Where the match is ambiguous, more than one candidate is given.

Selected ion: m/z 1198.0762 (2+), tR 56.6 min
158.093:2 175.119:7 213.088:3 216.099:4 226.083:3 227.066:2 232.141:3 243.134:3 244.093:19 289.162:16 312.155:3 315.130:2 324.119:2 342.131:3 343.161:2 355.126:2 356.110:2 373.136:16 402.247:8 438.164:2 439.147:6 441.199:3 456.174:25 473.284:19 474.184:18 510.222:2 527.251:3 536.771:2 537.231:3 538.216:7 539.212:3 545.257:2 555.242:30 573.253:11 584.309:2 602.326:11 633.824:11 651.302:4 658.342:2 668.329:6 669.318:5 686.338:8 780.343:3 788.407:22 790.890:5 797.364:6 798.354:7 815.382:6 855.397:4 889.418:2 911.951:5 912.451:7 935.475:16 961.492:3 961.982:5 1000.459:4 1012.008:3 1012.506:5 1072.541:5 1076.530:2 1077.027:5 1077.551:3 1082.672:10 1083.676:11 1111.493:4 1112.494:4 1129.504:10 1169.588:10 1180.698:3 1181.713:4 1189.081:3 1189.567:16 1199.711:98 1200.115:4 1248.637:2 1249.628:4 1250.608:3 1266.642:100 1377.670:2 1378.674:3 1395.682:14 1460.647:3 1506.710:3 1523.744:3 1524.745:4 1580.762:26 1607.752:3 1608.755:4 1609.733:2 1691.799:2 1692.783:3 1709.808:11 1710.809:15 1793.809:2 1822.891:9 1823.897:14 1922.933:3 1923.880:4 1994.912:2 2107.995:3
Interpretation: NEETVLEGQEPPHFWEALGGR
Confidence in the match: secure
Elemental formula: C106H155N29O35; Mass error: +5.8 ppm; Protein match: Villin-like protein (VILL, O15195); Taxon: Homo sapiens; Neutral mass: 2394.138 Da; Stretches of unproven order: N1-E2
Identified fragments: 158.09 (y(1)-NH3), 175.12 (y(1)), 216.10 (a(2)), 226.08 (b(2)-H2O), 227.07 (b(2)-NH3), 232.14 (y(2)), 243.13 (LE internal), 244.09 (b(2)), 289.16 (y(3)), 315.13 (EGQ internal), 355.13 (b(3)-H2O), 356.11 (b(3)-NH3), 373.14 (b(3)), 402.25 (y(4)), 456.17 (b(4)-H2O), 473.28 (y(5)), 474.18 (b(4)), 545.26 (a(5)), 555.24 (b(5)-H2O), 573.25 (b(5)), 602.33 (y(6)), 633.82 (y(11)²⁺), 658.34 (a(6)), 668.33 (b(6)-H2O), 686.34 (b(6)), 788.41 (y(7)), 790.89 (y(14)²⁺), 797.36 (b(7)-H2O), 798.35 (b(7)-NH3), 815.38 (b(7)), 911.95 (y(16)²⁺), 912.45 (y(16)²⁺+i), 935.48 (y(8)), 961.49 (y(17)²⁺), 1000.46 (b(9)), 1012.01 (y(18)²⁺), 1012.51 (y(18)²⁺+i), 1072.54 (y(9)), 1076.53 (y(19)²⁺), 1077.03 (y(19)²⁺+i), 1111.49 (b(10)-H2O), 1112.49 (b(10)-H2O+i), 1129.50 (b(10)), 1169.59 (y(10)), 1189.57 (precursor-NH3²⁺), 1248.64 (y(11)-H2O), 1266.64 (y(11)), 1377.67 (y(12)-H2O), 1378.67 (y(12)-H2O+i), 1395.68 (y(12)), 1506.71 (y(13)-NH3), 1523.74 (y(13)), 1524.75 (y(13)+i), 1580.76 (y(14)), 1607.75 (b(14)), 1608.76 (b(14)+i), 1691.80 (y(15)-H2O), 1692.78 (y(15)-NH3), 1709.81 (y(15)), 1710.81 (y(15)+i), 1793.81 (b(15)), 1822.89 (y(16)), 1823.90 (y(16)+i)

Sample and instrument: The sample under study is from Homo sapiens. Proteins were digested with trypsin. Which fragmentation method? HCD.